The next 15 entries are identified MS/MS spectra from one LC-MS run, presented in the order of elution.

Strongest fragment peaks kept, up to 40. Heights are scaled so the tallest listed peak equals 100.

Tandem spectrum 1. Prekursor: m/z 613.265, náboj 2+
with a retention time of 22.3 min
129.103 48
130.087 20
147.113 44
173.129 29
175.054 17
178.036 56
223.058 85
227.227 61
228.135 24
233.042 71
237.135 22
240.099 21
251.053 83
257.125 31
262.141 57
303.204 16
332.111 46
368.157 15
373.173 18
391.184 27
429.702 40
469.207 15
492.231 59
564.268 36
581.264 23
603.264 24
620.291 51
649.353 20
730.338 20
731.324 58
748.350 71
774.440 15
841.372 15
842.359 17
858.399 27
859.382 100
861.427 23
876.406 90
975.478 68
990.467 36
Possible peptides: {"C[+45.9877]TVQQQTEDK": 0.90}
Precursor neutral mass: 1224.515 Da
Explained peaks:
129.103 y1-18
130.087 y1-17
147.113 y1
223.058 a2
228.135 internal VQ
233.042 b2-18
251.053 b2
257.125 internal QQ
262.141 y2
332.111 b3-18
373.173 y3-18
391.184 y3
429.702 y7-18^2+
492.231 y4
603.264 y5-17
620.291 y5
730.338 y6-18
731.324 y6-17
748.350 y6
858.399 y7-18
859.382 y7-17
876.406 y7
975.478 y8

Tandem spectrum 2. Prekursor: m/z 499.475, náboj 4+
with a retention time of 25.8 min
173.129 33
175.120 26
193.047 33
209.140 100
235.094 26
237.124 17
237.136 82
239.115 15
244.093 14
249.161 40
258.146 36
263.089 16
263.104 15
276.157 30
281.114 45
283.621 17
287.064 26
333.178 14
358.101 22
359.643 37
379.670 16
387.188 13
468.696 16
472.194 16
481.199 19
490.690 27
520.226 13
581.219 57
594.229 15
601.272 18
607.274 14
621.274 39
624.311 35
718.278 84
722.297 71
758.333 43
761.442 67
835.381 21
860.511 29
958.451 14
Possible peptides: {"AC[+45.9877]HVHTVDQTVHTDEEK": 0.90}
Precursor neutral mass: 1993.871 Da
Explained peaks:
193.047 a2
258.146 y2-18
276.157 y2
358.101 b3
379.670 y6^2+
387.188 y3-18
520.226 y4
594.229 b5
601.272 y10^2+
621.274 y5
758.333 y6
958.451 y8

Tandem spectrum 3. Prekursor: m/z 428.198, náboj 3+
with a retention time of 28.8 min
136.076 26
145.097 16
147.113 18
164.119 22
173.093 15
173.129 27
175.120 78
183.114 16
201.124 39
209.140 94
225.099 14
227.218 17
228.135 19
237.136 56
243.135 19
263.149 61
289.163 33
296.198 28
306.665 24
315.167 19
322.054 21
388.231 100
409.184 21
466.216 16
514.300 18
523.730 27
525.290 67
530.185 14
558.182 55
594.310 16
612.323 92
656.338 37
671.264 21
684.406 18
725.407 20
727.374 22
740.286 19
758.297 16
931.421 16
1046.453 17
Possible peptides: {"HVDGC[+45.9877]LSHVNR": 0.90}
Precursor neutral mass: 1281.572 Da
Explained peaks:
173.129 internal LS-28
175.120 y1
183.114 internal LS-18
201.124 internal LS
209.140 a2
225.099 internal SH
237.136 b2
263.149 y4^2+
289.163 y2
306.665 y5^2+
322.054 internal DGC[+45.9877]
388.231 y3
409.184 b4
466.216 y8^2+
523.730 y9^2+
525.290 y4
530.185 a5
558.182 b5
594.310 y5-18
612.323 y5
671.264 b6
725.407 y6
740.286 b7-18
758.297 b7
931.421 y8
1046.453 y9

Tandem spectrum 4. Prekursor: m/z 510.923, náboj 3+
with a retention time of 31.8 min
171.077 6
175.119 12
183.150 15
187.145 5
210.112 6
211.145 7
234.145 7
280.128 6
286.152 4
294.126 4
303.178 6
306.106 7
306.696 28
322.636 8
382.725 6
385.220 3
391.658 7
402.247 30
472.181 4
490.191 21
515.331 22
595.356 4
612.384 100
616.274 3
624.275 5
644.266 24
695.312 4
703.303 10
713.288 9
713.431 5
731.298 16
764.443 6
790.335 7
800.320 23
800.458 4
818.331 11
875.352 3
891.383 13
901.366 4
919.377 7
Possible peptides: {"C[+45.9877]RPSPGSSTPIVQR": 0.90}
Precursor neutral mass: 1529.747 Da
Explained peaks:
175.119 y1
183.150 internal PI-28
211.145 internal PI
286.152 y2-17
294.126 b5^2+
303.178 y2
306.106 b2
306.696 y5^2+
322.636 b6^2+
385.220 y3-17
402.247 y3
472.181 b4-18
490.191 b4
515.331 y4
595.356 y5-17
612.384 y5
616.274 a6
644.266 b6
703.303 a7
713.288 b7-18
713.431 y6
731.298 b7
790.335 a8
800.320 b8-18
800.458 y7
818.331 b8
891.383 a9
901.366 b9-18
919.377 b9

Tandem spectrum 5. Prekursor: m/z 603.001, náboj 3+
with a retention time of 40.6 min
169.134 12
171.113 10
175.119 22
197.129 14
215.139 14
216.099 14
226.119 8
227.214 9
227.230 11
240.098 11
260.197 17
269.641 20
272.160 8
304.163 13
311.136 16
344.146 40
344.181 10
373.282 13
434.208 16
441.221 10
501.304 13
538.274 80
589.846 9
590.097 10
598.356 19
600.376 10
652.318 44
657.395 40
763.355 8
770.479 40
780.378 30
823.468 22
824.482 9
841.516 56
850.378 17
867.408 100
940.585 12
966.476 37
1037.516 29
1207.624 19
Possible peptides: {"KTTGLVGLAVSQNPHER": 0.99}
Modified residues: none
Calculated mass: 1805.9748 Da
Cleavages seen: 12 of 16
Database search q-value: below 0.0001
Precursor neutral mass: 1805.981 Da
Order taken from the database: K1-L5
Explained peaks:
171.113 internal GL
175.119 y1
216.099 internal SQ
269.641 y4^2+
272.160 internal TGL
304.163 y2
434.208 y7^2+
441.221 y3
501.304 b5
538.274 y4
600.376 b6
652.318 y5
657.395 b7
763.355 y6-17
770.479 b8
780.378 y6
841.516 b9
850.378 y7-17
867.408 y7
940.585 b10
966.476 y8
1037.516 y9
1207.624 y11

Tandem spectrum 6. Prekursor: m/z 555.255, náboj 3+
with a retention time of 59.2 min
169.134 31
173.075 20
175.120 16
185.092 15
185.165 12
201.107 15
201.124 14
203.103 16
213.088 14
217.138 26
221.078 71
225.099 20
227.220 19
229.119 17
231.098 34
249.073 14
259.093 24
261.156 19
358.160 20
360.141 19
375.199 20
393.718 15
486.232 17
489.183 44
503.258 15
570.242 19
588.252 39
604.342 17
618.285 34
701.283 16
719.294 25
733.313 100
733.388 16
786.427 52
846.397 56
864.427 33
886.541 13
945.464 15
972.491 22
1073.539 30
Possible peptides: {"TEEEVMVLDDQNNK": 0.99}
Modified residues: none
Calculated mass: 1662.7407 Da
Cleavages seen: 11 of 13
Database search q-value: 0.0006
Precursor neutral mass: 1662.743 Da
Order taken from the database: T1-E2, N13-K14
Explained peaks:
201.124 internal EV-28
203.103 a2
213.088 b2-18
229.119 internal EV
231.098 b2
259.093 internal EE
261.156 y2
358.160 internal EEV
360.141 b3
375.199 y3
486.232 y4-17
489.183 b4
503.258 y4
570.242 b5-18
588.252 b5
618.285 y5
701.283 b6-18
719.294 b6
733.313 y6
846.397 y7
945.464 y8

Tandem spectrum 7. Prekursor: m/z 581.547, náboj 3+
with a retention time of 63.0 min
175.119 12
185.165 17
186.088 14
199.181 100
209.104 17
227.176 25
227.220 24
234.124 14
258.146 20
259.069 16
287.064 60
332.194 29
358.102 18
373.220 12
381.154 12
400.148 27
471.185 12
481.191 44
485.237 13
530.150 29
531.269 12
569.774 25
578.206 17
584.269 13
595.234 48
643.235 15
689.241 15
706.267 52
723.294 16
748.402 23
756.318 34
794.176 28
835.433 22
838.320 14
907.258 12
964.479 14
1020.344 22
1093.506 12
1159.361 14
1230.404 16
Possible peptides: {"LLC[+45.9877]HAGDC[+45.9877]DQNC[+45.9877]GQK": 0.90}
Precursor neutral mass: 1741.619 Da
Explained peaks:
186.088 internal GQ
199.181 a2
209.104 internal HA
227.176 b2
258.146 y2-17
259.069 internal C[+45.9877]H-28
287.064 internal C[+45.9877]H
332.194 y3
358.102 internal C[+45.9877]HA
381.154 internal HAGD
400.148 internal LC[+45.9877]H
471.185 internal LC[+45.9877]HA
481.191 y4
578.206 y5-17
584.269 b5
595.234 y5
706.267 y6-17
723.294 y6
756.318 b7
838.320 y7
1020.344 b9
1159.361 y10
1230.404 y11

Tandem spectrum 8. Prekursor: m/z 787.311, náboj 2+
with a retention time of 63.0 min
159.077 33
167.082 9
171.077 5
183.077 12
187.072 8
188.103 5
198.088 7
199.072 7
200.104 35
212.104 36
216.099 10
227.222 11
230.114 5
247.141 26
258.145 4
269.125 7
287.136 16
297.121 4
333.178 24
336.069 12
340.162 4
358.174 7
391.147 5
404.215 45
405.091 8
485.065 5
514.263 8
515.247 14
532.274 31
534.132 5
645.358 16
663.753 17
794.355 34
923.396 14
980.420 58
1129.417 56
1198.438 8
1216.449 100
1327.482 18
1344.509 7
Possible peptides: {"ASAQSC[+45.9877]GEC[+45.9877]IQAGEK": 0.90}
Precursor neutral mass: 1572.607 Da
Explained peaks:
159.077 b2
187.072 internal GE
188.103 internal QS-28
198.088 internal QS-18
200.104 internal AQ
212.104 b3-18
216.099 internal QS
230.114 b3
258.145 y2-18
269.125 internal SAQ-18
287.136 internal SAQ
333.178 y3
336.069 internal C[+45.9877]GE
340.162 b4-18
358.174 b4
391.147 internal C[+45.9877]IQ
404.215 y4
485.065 internal C[+45.9877]GEC[+45.9877]
514.263 y5-18
515.247 y5-17
532.274 y5
645.358 y6
663.753 y12-18^2+
794.355 y7
923.396 y8
980.420 y9
1129.417 y10
1198.438 y11-18
1216.449 y11
1327.482 y12-17
1344.509 y12

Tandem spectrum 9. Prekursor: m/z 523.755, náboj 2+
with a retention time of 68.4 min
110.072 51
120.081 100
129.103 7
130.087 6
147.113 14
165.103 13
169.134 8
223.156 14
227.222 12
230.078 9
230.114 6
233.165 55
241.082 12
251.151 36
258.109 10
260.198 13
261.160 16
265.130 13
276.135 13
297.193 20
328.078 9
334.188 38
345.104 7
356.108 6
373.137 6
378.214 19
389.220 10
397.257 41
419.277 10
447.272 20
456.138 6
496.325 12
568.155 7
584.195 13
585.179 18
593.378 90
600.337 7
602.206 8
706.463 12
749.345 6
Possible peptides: {"SPIC[+45.9877]PALDGK": 0.90}
Precursor neutral mass: 1045.495 Da
Explained peaks:
129.103 y1-18
130.087 y1-17
147.113 y1
600.337 y6
749.345 y7
Likely also present: LFQEDNDLPVHLK, 3+, precursor 523.28. Ions: y2 260.198, b2 261.160, b3 389.220, y3 397.257, y4 496.325, y5 593.378, y6 706.463

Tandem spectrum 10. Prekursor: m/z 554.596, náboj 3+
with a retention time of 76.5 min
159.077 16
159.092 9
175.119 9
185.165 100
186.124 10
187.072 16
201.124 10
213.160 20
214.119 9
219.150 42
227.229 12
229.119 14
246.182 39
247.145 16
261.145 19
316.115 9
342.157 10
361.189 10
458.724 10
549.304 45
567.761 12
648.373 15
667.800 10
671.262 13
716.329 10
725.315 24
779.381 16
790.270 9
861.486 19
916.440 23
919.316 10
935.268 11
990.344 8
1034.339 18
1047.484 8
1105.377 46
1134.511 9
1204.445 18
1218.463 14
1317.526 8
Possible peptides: {"VLDAESMHDC[+45.9877]VAVVK": 0.90}
Precursor neutral mass: 1660.766 Da
Explained peaks:
185.165 a2
213.160 b2
246.182 y2
316.115 internal DAE
458.724 y8^2+
567.761 y10^2+
667.800 y12^2+
725.315 y13^2+
779.381 y7
916.440 y8
1047.484 y9
1134.511 y10
1317.526 b12
Likely also present: FVNVVPTFGK, 2+, precursor 554.32. Ions: b2 247.145, b3 361.189, y5 549.304, y6 648.373, y8 861.486

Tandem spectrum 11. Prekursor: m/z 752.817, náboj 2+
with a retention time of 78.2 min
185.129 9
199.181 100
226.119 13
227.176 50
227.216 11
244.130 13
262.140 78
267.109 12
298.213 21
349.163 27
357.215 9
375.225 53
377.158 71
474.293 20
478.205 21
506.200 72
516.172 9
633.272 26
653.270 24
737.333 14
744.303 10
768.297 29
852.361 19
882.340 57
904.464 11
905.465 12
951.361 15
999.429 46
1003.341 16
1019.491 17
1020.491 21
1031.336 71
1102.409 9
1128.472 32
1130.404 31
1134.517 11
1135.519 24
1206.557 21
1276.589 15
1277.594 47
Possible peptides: {"[-17.0265]-QQHEFDNC[+45.9877]VLDK": 0.90}
Precursor neutral mass: 1503.619 Da
Explained peaks:
244.130 y2-18
262.140 y2
267.109 internal HE
349.163 a3
357.215 y3-18
375.225 y3
377.158 b3
474.293 y4
478.205 a4
506.200 b4
516.172 b8^2+
633.272 y10^2+
653.270 b5
737.333 y6
744.303 p-17^2+
768.297 b6
852.361 y7
882.340 b7
999.429 y8
1003.341 a8
1031.336 b8
1102.409 a9
1128.472 y9
1130.404 b9

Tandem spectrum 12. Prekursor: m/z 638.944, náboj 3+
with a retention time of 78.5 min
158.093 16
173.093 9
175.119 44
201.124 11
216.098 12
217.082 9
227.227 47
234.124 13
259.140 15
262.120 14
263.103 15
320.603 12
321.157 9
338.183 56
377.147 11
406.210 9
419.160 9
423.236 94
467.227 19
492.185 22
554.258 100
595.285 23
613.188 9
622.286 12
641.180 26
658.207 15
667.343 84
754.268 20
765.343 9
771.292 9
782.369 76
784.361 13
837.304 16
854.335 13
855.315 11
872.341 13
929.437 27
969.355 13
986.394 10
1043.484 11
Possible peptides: {"QNEHC[+45.9877]LTNFDLSEYR": 0.90}
Precursor neutral mass: 1913.810 Da
Explained peaks:
158.093 y1-17
175.119 y1
201.124 internal LS
216.098 internal TN
217.082 internal SE
234.124 internal NF-28
262.120 internal NF
263.103 internal FD
320.603 b5-18^2+
321.157 y2-17
338.183 y2
377.147 b6-18^2+
467.227 y3
492.185 b4-17
554.258 y4
641.180 b5-17
658.207 b5
667.343 y5
754.268 b6-17
765.343 y6-17
771.292 b6
782.369 y6
854.335 b7-18
855.315 b7-17
872.341 b7
929.437 y7
969.355 b8-17
986.394 b8
1043.484 y8

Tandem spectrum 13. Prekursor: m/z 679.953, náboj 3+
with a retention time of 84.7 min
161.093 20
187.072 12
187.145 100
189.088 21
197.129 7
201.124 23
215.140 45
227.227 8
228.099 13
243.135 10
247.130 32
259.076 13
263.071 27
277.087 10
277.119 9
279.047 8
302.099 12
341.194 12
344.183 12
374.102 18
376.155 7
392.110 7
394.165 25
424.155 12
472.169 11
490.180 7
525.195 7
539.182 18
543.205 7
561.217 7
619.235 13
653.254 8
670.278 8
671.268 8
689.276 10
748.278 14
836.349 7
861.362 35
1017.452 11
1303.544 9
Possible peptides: {"TIEIC[+45.9877]EGDNGVLEC[+45.9877]EHGK": 0.90}
Precursor neutral mass: 2036.837 Da
Explained peaks:
187.072 internal EG
187.145 a2
197.129 b2-18
215.140 b2
243.135 internal IE
279.047 internal C[+45.9877]E
302.099 internal EGD
341.194 y3
344.183 b3
619.235 y5
748.278 y6
861.362 y7
1017.452 y9
1303.544 y12
Likely also present: STGEDAQFEM[Oxidation]DI, 2+, precursor 679.78. Ions: b2 189.088, y2 247.130, y3 394.165, b5 490.180, b6 561.217, y5 670.278, b7 689.276, b8 836.349

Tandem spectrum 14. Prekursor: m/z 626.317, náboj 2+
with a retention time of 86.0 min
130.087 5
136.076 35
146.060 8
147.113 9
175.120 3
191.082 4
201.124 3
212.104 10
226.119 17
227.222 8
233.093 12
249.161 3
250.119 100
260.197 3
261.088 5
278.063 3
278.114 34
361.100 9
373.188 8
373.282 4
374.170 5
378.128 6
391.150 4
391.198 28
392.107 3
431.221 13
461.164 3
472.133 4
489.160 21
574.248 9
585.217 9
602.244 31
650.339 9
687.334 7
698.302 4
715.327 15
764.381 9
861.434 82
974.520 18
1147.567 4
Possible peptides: {"NYLPNC[+45.9877]QLIK": 0.90}
Precursor neutral mass: 1250.619 Da
Explained peaks:
130.087 y1-17
136.076 Imm-Y
147.113 y1
212.104 internal PN
250.119 a2
260.197 y2
261.088 b2-17
278.063 internal C[+45.9877]Q
278.114 b2
361.100 internal PNC[+45.9877]
373.188 b3-18
373.282 y3
374.170 b3-17
391.150 internal C[+45.9877]QL
391.198 b3
392.107 internal NC[+45.9877]Q
431.221 y7^2+
489.160 internal PNC[+45.9877]Q
602.244 internal PNC[+45.9877]QL
650.339 y5
715.327 internal PNC[+45.9877]QLI
764.381 y6
861.434 y7
974.520 y8

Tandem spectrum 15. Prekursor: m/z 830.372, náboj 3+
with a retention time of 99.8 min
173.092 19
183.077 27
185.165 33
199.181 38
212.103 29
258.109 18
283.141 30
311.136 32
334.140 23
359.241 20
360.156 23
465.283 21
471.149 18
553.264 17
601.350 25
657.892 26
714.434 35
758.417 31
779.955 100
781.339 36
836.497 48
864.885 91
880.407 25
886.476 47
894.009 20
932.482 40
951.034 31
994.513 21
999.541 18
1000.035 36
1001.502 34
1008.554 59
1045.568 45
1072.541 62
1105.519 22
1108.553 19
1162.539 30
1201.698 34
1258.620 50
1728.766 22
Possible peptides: {"EAGAFDAVPC[+45.9877]SHWADGGAGAVDLAR": 0.90}
Precursor neutral mass: 2488.094 Da
Explained peaks:
173.092 a2
183.077 b2-18
258.109 b3
311.136 b4-18
334.140 internal AFD
359.241 y3
471.149 internal PC[+45.9877]SH
864.885 y17^2+
886.476 y10
1001.502 y11
1072.541 y12
1258.620 y13
1728.766 y17

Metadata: organism=Danio rerio. The study asks how the germline-specific cap-binding protein eIF4E1b stores and represses maternal mRNAs in zebrafish. Interaction partners were identified by anti-GFP immunoprecipitation with mass spectrometry from oocytes and embryos expressing GFP-tagged eIF4E1b or eIF4E1c, with wild-type lysates as bead controls. TMT proteomics of embryo stages and proteomics of mutant gonads were also performed. Digested with trypsin. MS2 fragmentation method: HCD.